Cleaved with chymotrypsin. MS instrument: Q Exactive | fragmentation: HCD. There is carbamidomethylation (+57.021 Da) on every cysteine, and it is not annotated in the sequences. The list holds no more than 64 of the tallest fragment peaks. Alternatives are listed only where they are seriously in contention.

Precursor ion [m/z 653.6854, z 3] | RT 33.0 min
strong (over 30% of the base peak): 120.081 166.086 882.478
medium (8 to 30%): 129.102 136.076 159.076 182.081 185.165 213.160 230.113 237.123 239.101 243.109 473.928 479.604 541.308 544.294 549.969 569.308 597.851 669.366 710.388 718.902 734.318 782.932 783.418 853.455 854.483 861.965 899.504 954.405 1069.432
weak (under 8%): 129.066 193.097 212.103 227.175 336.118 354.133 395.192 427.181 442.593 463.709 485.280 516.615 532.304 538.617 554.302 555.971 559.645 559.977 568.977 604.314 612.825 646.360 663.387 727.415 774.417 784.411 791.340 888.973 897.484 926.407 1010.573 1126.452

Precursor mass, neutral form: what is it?
That works out to 1958.034 Da: (m/z − 1.00728) × 3.

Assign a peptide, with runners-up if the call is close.
VIGRGGENVKAINQQTGAF (very strong)

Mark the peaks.
166.086 (y1), 237.123 (y2), 395.192 (y4), 213.160 (b2), 669.366 (b7), 783.418 (b8), 882.478 (b9), 1010.573 (b10), 541.308 (b11 2+), 597.851 (b12 2+), 718.902 (b14 2+), 782.932 (b15 2+), 861.965 (b17 2+), 897.484 (b18 2+), 532.304 (b11-H2O 2+), 646.360 (b13-NH3 2+), 710.388 (b14-NH3 2+), 774.417 (b15-NH3 2+), 853.455 (b17-NH3 2+), 888.973 (b18-NH3 2+), 185.165 (a2), 854.483 (a9), 129.066 (int GA), 159.076 (int TG), 212.103 (int QT-H2O), 230.113 (int QT), 243.109 (int NQ), 120.081 (immonium F)

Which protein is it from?
Far upstream element-binding protein 2 (KHSRP, Q92945), residues 439 to 457.

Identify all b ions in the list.
b2, b7, b8, b9, b10, b11, b12, b14, b15, b17 and b18.

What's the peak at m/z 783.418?
At m/z 783.418: b8, corresponding to the first 8 residues (VIGRGGEN), charge 1+.